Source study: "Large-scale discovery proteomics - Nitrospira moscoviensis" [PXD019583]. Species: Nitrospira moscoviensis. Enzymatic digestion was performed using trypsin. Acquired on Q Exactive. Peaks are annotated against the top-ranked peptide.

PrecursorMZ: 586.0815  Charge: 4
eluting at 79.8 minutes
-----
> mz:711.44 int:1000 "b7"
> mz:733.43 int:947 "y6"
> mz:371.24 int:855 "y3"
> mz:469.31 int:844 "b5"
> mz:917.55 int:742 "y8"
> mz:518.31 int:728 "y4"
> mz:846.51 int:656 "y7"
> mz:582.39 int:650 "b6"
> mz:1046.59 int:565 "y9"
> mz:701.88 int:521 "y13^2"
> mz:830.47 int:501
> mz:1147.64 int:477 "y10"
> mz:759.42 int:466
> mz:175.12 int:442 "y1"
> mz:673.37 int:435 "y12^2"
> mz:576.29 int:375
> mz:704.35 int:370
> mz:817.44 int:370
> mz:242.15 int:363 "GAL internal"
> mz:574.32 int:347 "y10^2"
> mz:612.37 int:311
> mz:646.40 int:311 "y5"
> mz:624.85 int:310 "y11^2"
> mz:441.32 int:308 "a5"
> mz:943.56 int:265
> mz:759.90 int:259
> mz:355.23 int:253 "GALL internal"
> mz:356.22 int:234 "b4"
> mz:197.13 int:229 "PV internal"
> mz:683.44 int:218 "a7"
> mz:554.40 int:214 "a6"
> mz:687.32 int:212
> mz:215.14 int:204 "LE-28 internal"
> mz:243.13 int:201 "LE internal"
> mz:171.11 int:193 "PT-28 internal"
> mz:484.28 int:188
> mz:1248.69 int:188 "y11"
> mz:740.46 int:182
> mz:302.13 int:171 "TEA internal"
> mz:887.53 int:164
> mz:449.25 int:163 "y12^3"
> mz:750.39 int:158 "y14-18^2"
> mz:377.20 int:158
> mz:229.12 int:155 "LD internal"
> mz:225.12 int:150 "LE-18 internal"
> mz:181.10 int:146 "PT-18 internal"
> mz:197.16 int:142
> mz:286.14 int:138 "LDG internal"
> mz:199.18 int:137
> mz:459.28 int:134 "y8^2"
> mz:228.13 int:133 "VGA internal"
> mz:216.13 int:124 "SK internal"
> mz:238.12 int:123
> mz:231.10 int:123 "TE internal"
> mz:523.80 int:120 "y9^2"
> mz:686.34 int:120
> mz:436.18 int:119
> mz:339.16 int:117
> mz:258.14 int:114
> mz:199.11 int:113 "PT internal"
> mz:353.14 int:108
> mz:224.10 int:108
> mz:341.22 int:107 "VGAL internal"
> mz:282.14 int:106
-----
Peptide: KVGALLELDGPTTEALSKFPVR (firm, 99%)
Chemical formula: C106H177N27O32; Error: -3.6 ppm; Intensity explained: 74%; Bonds covered: 16 of 21; Taxon: Nitrospira moscoviensis; Precursor neutral mass: 2340.297 Da; Residues the ladder does not order: K1-A4, L8-D9, P20-V21